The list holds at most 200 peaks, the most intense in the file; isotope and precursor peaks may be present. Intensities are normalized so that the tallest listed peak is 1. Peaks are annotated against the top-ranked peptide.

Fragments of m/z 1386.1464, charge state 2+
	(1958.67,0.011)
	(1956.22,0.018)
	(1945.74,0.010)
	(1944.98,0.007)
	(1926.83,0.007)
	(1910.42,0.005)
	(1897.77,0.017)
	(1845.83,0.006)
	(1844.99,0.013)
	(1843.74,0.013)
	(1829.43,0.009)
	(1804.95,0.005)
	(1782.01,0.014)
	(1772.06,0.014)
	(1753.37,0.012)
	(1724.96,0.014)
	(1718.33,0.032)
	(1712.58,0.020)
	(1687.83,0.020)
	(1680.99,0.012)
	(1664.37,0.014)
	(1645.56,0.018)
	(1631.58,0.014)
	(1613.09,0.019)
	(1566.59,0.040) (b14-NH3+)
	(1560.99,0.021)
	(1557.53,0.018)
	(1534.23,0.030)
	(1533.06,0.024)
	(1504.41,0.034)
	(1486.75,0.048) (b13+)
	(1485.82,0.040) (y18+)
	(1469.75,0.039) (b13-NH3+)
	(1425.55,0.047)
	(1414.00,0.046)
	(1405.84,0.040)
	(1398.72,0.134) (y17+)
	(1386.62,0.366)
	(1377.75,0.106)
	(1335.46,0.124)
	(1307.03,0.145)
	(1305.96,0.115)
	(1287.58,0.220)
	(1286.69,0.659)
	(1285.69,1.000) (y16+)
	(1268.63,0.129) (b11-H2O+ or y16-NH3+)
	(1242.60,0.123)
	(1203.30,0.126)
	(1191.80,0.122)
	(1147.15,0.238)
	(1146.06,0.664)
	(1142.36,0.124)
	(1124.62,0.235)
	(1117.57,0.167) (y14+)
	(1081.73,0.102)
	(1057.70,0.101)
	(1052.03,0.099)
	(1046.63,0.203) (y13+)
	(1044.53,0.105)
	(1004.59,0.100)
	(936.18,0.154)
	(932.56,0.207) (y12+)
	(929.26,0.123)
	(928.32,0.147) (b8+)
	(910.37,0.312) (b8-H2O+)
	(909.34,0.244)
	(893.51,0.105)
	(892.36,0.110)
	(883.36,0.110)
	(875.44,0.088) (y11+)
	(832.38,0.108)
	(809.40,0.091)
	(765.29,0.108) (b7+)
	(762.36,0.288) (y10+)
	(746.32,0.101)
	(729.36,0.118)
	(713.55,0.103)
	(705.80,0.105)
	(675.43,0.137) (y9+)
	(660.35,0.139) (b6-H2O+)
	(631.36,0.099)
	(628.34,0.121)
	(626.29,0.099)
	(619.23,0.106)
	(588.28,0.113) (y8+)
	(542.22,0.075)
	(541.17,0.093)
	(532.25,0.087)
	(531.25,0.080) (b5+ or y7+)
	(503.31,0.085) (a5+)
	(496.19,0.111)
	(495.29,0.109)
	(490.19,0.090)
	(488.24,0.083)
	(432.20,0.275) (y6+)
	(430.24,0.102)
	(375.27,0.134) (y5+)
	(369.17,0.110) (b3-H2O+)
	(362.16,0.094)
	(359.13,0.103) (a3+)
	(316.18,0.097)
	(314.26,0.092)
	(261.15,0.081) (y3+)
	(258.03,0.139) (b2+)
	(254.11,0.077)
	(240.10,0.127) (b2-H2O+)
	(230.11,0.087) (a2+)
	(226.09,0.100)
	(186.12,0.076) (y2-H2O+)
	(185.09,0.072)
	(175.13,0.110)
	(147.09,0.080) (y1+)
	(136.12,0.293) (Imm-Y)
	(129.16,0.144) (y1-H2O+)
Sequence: EQESGFSYPNFSIPAANGLSSGVGGGGGK
Conf.: firm, 99%
Other possibilities: none
Chemical formula: C120H179N33O43; Calculated monoisotopic mass: 2770.2835 Da; Precursor error: -1.9 ppm; Explained intensity: 40%; Neutral mass: 2770.278 Da; Order not shown by the fragments: E1-Q2, E3-S7, P9-F11, P14-A15, G22-V23

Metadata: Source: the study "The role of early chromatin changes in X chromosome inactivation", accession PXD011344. Source species: Mus musculus. Nuclear extracts, anti-FLAG M2 magnetic bead IP, on-bead trypsin/LysC digestion, C18 StageTip desalting; nano-LC on 50 cm C18 column, 100 min gradient, Orbitrap Fusion with HCD fragmentation and ion trap MS2; label-free quantification. Experimental condition: strain: TX1072 female embryonic stem cell line or derived clone; material: embryonic stem cell nuclear extract; extract: anti-FLAG immunoprecipitation, on-bead digest. Proteolysis: trypsin. Instrument: Orbitrap Fusion; fragmentation: HCD. Fragment tolerance: 0.5 m/z.